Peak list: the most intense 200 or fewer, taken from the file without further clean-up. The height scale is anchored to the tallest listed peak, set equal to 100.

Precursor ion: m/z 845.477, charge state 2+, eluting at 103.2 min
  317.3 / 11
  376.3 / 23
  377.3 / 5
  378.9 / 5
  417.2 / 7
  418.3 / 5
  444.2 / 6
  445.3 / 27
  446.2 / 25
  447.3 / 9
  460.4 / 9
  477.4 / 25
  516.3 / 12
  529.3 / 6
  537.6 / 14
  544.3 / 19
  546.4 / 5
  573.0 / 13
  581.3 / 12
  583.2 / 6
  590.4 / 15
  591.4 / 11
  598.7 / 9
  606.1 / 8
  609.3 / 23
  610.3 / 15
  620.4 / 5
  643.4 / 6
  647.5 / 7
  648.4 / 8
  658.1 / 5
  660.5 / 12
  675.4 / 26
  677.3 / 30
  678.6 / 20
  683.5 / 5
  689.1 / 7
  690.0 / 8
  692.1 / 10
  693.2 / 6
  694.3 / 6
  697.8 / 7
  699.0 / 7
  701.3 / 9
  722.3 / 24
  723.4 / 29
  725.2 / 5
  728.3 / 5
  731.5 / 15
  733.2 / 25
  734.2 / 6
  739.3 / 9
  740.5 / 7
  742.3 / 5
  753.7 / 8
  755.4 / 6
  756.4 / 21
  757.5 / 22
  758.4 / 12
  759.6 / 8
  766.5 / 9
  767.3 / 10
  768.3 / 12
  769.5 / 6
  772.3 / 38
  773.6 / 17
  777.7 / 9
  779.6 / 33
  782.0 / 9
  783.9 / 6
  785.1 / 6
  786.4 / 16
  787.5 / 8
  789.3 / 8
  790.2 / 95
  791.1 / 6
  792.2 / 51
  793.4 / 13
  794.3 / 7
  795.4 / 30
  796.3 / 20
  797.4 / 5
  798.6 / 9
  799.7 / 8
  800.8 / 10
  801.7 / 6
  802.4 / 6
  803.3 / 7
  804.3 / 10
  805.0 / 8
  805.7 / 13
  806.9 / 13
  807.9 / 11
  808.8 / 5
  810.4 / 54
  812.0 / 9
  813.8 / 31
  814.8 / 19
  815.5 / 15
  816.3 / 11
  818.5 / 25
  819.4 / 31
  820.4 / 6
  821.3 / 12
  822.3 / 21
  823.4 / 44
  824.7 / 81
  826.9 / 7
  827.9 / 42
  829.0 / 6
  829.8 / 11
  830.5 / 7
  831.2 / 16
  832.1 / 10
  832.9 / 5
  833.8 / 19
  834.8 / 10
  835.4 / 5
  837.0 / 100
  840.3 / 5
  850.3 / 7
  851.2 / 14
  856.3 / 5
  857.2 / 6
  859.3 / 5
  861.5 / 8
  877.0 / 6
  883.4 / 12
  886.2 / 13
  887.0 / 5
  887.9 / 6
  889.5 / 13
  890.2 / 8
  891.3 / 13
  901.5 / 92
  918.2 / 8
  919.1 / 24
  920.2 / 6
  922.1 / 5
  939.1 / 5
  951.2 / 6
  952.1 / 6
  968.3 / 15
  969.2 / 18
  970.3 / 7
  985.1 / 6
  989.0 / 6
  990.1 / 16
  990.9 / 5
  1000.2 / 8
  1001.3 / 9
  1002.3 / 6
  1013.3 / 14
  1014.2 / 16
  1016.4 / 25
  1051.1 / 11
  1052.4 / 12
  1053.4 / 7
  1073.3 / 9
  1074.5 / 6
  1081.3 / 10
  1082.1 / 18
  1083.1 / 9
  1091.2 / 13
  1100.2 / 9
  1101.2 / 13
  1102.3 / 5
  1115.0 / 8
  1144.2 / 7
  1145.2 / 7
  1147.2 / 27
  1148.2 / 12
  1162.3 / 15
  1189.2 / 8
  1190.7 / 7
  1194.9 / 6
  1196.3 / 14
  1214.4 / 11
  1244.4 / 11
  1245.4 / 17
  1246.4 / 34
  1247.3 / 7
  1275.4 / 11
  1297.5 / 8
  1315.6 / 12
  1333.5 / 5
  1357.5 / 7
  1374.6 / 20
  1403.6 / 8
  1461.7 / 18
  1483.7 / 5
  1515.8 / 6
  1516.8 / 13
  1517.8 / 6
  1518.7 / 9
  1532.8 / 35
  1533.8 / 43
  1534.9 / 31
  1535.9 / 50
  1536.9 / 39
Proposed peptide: (tmt)-SEYLQYSLTK(tmt) (99%)
Mods: a TMT 6/10/11-plex tag on the N-terminus and a TMT 6/10/11-plex tag on K10 | Share of listed intensity explained: 6% | Bond coverage: 7 of 9 | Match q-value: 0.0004 | Protein match: Transcription termination factor 4, mitochondrial (MTERF4, Q7Z6M4) | Position in protein: 251-260 | Order not shown by the fragments: E2-Y3, Q5-Y6
Marked peaks:
  317.3 b1
  376.3 y1
  377.3 y1 iso1
  477.4 y2
  581.3 a3
  590.4 y3
  609.3 b3
  660.5 y4-NH3
  677.3 y4
  694.3 a4
  722.3 b4

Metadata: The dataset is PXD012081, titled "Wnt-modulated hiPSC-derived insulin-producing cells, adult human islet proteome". Species: Homo sapiens. Sample conditions: run type: fraction series; material: hiPSC-derived pancreatic endocrine cells and adult pancreatic islets (mixed in TMT pool); extract: basic pH reversed-phase peptide fraction. The digest was prepared with trypsin. The fragmentation method was CID, and the measurements were made on Orbitrap Fusion. Fragment tolerance: 0.5 m/z.